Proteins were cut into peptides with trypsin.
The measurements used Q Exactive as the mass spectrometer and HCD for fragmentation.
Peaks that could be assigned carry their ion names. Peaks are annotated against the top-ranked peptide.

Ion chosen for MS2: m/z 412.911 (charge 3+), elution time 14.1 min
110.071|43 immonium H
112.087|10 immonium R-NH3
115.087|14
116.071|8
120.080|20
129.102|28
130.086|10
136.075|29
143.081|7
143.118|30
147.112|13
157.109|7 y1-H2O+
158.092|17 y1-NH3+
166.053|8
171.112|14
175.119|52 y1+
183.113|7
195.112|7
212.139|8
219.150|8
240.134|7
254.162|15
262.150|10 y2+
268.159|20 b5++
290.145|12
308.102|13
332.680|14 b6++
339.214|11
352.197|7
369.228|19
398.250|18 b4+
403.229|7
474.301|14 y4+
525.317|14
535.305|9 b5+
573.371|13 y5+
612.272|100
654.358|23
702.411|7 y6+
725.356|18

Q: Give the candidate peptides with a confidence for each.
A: RLGAHEVVISR
Estimated confidence: very strong

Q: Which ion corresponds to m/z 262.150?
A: m/z 262.150 is assigned as y2+, that is, the last 2 residues (SR), charge 1+.

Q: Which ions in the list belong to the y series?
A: y1, y2, y4, y5 and y6.

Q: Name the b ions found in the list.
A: b4, b5 and b6.